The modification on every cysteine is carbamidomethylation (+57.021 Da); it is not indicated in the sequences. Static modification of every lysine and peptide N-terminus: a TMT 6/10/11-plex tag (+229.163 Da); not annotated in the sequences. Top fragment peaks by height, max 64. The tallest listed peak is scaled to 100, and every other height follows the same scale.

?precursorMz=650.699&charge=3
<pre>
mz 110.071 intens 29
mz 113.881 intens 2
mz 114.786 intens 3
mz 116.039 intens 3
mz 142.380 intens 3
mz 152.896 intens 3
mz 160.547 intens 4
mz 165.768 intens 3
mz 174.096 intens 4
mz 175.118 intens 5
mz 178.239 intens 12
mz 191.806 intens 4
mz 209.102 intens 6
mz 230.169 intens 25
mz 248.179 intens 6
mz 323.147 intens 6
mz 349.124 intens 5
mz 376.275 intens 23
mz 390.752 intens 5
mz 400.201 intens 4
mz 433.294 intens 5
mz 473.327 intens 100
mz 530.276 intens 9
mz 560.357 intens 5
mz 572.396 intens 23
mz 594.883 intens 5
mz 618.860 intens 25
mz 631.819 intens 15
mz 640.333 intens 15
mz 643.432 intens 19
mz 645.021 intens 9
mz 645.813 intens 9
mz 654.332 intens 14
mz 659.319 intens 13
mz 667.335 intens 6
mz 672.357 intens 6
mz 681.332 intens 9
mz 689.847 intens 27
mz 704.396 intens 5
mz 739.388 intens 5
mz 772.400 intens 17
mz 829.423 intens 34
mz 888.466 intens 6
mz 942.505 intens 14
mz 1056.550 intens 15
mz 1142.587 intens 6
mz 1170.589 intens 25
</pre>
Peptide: DANELGINNHAVPK
Estimated confidence: almost certain, 99%
Mods: only the fixed ones; Calculated mass: 1949.0736 Da; Explained intensity: 74%; Protein match: Protein GOLM2 (GOLM2, A0ABI8A9S8); Organism: Felis catus; Neutral mass: 1949.075 Da; Residues whose order the peaks leave open: D1-N3
Identified fragments: 110.07 = immonium H; 209.10 = internal HA; 230.17 = cleaved tag; 323.15 = internal NHA; 376.28 = y1+; 390.75 = y5++; 473.33 = y2+; 530.28 = b3+; 572.40 = y3+; 643.43 = y4+; 645.02 = parent-NH3+++; 645.81 = b10-NH3++; 654.33 = b10++; 659.32 = b4+; 681.33 = b11-NH3++; 689.85 = b11++; 739.39 = b12++; 772.40 = b5+; 829.42 = b6+; 942.51 = b7+; 1056.55 = b8+; 1142.59 = a9+; 1170.59 = b9+

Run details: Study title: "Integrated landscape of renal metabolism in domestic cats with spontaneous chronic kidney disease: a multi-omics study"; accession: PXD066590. The sample is from Felis catus. Conditions of this sample: material: kidney cortex. Peptides were produced with trypsin as the protease. Data acquired on Orbitrap Fusion Lumos.